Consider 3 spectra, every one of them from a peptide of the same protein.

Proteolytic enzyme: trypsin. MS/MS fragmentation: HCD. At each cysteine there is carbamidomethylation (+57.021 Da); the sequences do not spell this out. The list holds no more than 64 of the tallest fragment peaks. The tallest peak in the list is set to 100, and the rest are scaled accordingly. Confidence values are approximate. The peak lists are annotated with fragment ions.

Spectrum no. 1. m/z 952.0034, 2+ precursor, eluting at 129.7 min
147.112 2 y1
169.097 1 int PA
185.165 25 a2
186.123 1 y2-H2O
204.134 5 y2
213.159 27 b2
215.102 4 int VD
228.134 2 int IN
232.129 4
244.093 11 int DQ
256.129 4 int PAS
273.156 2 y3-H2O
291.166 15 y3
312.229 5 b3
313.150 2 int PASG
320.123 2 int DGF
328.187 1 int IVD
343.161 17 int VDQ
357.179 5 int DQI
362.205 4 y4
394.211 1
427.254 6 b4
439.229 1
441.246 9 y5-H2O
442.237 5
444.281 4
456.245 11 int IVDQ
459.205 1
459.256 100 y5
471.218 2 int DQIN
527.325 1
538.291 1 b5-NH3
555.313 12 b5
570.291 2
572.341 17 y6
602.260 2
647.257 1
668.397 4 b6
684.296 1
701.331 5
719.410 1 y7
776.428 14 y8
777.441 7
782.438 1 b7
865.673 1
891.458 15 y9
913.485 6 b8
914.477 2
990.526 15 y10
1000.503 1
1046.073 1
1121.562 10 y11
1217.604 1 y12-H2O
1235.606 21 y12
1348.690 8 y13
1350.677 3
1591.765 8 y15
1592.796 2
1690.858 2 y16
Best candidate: VIVDQINMVDGFLPASGK (0.99)

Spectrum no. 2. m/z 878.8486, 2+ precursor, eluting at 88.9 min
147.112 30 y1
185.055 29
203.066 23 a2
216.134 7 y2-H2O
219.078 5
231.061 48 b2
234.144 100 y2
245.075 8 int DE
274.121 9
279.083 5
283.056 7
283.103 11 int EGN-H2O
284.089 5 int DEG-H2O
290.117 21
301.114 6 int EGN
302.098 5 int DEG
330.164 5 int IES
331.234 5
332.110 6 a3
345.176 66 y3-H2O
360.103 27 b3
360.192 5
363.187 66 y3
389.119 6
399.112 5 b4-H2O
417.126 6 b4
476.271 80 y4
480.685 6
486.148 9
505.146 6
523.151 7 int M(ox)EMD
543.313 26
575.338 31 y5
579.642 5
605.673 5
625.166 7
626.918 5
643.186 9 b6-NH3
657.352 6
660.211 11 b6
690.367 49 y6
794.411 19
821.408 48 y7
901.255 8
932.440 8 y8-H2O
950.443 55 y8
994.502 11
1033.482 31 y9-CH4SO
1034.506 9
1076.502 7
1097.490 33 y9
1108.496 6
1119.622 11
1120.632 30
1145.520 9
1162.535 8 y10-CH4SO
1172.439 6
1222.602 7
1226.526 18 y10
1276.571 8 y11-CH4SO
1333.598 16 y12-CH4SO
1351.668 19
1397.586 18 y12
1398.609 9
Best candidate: DDEGNEM(ox)EMDVIESK (0.99)

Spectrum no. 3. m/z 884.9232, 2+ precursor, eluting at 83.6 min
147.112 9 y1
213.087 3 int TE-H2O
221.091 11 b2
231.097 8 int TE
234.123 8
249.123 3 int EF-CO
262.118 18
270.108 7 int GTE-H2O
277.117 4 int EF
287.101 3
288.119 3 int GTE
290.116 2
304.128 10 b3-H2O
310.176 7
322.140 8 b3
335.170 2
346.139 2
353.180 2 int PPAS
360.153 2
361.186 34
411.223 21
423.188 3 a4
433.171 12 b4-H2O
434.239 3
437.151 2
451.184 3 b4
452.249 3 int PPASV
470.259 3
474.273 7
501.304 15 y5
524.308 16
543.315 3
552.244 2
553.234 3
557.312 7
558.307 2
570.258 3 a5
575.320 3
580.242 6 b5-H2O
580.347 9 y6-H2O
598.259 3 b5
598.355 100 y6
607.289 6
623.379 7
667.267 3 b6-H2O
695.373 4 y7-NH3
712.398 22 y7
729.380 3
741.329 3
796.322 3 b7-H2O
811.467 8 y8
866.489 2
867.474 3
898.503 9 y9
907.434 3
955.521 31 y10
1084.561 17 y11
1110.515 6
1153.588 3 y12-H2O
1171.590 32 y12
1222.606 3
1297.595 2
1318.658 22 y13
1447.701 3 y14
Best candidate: YGTEFSEGSVNPPASVK (0.99)

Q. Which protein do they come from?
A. Uncharacterized protein (B9G79_07195, A0A1Z3N7B4, Bdellovibrio bacteriovorus).

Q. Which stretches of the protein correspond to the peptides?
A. VIVDQINMVDGFLPASGK (78-95), YGTEFSEGSVNPPASVK (118-134), DDEGNEMEMDVIESK (135-149).

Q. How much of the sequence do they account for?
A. Together they cover 50 out of 156 residues (32%).